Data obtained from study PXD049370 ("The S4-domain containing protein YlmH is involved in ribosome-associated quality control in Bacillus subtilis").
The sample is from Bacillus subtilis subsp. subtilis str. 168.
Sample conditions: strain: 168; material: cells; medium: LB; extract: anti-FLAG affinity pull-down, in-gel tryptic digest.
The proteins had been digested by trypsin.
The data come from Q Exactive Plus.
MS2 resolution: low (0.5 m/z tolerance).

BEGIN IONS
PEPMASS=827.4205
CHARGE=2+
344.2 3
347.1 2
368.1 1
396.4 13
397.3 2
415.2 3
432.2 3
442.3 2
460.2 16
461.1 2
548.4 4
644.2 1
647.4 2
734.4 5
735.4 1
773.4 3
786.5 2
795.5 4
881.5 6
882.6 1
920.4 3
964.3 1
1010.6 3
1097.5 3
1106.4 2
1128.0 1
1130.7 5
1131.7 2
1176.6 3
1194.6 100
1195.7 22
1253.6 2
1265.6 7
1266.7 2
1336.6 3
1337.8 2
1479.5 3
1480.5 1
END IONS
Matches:
1. LGM(+15.99)AAPSEFSVM(+15.99)IIR [99%]
Calculated mass: 1652.8266 Da
Intensity explained: 83%
Bond coverage: 11 of 14
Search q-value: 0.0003
Organism: Bacillus subtilis
Neutral mass: 1652.826 Da
Ions assigned: 548.4 [y4], 647.4 [y5 +V], 734.4 [y6 +S], 881.5 [y7 +F], 1010.6 [y8 +E], 1097.5 [y9 +S], 1194.6 [y10 +P], 1265.6 [y11 +A], 1336.6 [y12 +A], 460.2 [b5], 644.2 [b7 +PS], 773.4 [b8 +E], 920.4 [b9 +F], 1106.4 [b11 +SV], 1253.6 [b12 +M(+15.99)], 1479.5 [b14 +II], 1176.6 [y10-H2O], 432.2 [a5], 461.1 [b5 iso1], 735.4 [y6 iso1], 882.6 [y7 iso1], 1195.7 [y10 iso1], 1266.7 [y11 iso1], 1337.8 [y12 iso1], 1480.5 [b14 iso1]